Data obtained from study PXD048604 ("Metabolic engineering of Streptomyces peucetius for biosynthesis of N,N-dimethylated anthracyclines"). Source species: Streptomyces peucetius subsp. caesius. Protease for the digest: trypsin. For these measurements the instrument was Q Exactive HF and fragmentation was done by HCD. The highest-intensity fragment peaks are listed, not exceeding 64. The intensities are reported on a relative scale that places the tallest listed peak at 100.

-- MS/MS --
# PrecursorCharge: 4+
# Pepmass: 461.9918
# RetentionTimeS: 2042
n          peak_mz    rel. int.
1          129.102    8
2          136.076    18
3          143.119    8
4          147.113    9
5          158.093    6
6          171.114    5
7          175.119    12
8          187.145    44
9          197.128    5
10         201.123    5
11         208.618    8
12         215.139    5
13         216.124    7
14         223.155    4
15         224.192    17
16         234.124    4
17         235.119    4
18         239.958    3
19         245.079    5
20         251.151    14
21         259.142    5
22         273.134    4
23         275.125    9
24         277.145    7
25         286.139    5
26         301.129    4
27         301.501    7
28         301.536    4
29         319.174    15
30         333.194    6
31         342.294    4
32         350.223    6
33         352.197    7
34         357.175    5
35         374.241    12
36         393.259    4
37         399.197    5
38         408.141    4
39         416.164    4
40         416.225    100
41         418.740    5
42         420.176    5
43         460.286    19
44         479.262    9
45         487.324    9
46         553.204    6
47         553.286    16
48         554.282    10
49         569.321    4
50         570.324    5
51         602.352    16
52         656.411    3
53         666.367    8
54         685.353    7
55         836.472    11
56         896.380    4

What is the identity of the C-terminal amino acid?
Arginine, R.

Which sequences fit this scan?
* TLHHYDEIGLLHPSGR 99%

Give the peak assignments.
175.119 y1 +R, 319.174 y3 +SG, 416.225 y4 +P, 208.618 y4++, 553.286 y5 +H, 277.145 y5++, 666.367 y6 +L, 836.472 y8 +GL, 418.740 y8++, 215.139 b2 +TL, 352.197 b3 +H, 896.380 b7, 158.093 y1-NH3, 399.197 y4-NH3, 197.128 b2-H2O, 187.145 a2, 143.119 internal IG-CO, 171.114 internal IG, 223.155 internal LH-CO, 235.119 internal HP, 245.079 internal DE, 251.151 internal LH, 273.134 internal HY-CO, 275.125 internal HH, 301.129 internal HY, 408.141 internal YDE, 136.076 immonium Y

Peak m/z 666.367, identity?
At m/z 666.367 the ion is y6, which denotes the last 6 residues (LHPSGR), charge 1+.

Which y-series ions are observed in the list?
y1, y3, y4, y5, y6 and y8.

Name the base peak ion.
At m/z 416.225 the ion is y4, which denotes the last 4 residues (PSGR), charge 1+.

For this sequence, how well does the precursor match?
Compared with the calculated m/z (461.9905), the error amounts to +2.8 ppm.